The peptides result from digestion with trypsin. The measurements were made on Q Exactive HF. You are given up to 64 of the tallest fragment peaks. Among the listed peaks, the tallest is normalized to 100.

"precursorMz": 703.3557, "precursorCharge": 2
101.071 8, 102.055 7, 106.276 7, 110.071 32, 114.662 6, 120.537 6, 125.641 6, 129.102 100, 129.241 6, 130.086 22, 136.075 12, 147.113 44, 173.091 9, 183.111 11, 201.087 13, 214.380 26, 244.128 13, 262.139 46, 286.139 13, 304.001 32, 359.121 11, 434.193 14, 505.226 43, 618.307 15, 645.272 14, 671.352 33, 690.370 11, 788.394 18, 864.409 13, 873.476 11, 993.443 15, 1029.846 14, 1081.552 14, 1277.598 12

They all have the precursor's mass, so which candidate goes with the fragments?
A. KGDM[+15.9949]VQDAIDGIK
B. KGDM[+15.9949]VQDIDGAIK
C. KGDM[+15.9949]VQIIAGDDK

Choice C, KGDM[+15.9949]VQIIAGDDK. b and y ions matched in the spectrum: 2 for A, 2 for B and 7 for C.

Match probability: 0.99
Fragment assignments: immonium Q 101.07 | y1-H2O 129.10 | y1-NH3 130.09 | y1 147.11 | y2-H2O 244.13 | y2 262.14 | internal AGDD 359.12 | y4 434.19 | y5 505.23 | y6 618.31 | precursor-CH4SO 2+ 671.35 | b7 788.39 | y12 1277.60